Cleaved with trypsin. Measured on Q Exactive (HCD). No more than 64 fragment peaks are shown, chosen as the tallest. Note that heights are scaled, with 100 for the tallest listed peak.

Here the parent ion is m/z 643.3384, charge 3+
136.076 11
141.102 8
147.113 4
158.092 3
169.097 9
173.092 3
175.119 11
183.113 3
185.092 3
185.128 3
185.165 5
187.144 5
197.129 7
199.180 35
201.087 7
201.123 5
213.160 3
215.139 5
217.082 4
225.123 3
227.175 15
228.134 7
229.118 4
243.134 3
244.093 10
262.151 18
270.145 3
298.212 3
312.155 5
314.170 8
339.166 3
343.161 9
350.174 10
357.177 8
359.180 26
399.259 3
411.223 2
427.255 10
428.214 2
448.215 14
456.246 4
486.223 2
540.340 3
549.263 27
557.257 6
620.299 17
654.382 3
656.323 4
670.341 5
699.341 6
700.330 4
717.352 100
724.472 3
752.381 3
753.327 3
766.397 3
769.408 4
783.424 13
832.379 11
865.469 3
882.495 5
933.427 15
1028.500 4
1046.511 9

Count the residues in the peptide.
Length: 18 residues.

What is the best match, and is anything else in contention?
1. LIAELNEVLTDPATGESR (99%)

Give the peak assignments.
175.119,y1
262.151,y2
448.215,y4
549.263,y5
620.299,y6
717.352,y7
359.180,y7^2
832.379,y8
933.427,y9
1046.511,y10
227.175,b2
298.212,b3
427.255,b4
540.340,b5
654.382,b6
783.424,b7
882.495,b8
158.092,y1-NH3
699.341,y7-H2O
700.330,y7-NH3
350.174,y7-H2O^2
1028.500,y10-H2O
766.397,b7-NH3
865.469,b8-NH3
199.180,a2
399.259,a4
141.102,internal-PA-CO
169.097,internal-PA
173.092,internal-AT
185.128,internal-IA
185.165,internal-VL-CO
187.144,internal-LT-CO
197.129,internal-LT-H2O
201.087,internal-AE
201.123,internal-EV-CO
213.160,internal-VL
215.139,internal-LT
217.082,internal-TD
225.123,internal-EL-H2O
228.134,internal-LN
229.118,internal-EV
243.134,internal-EL
244.093,internal-NE
270.145,internal-PAT
314.170,internal-IAE
339.166,internal-ELN-H2O
343.161,internal-NEV
357.177,internal-ELN
428.214,internal-AELN
456.246,internal-LNEV
486.223,internal-ELNE

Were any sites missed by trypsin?
No missed sites.

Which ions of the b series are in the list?
b2, b3, b4, b5, b6, b7 and b8.

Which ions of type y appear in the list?
y1, y2, y4, y5, y6, y7, y8, y9 and y10.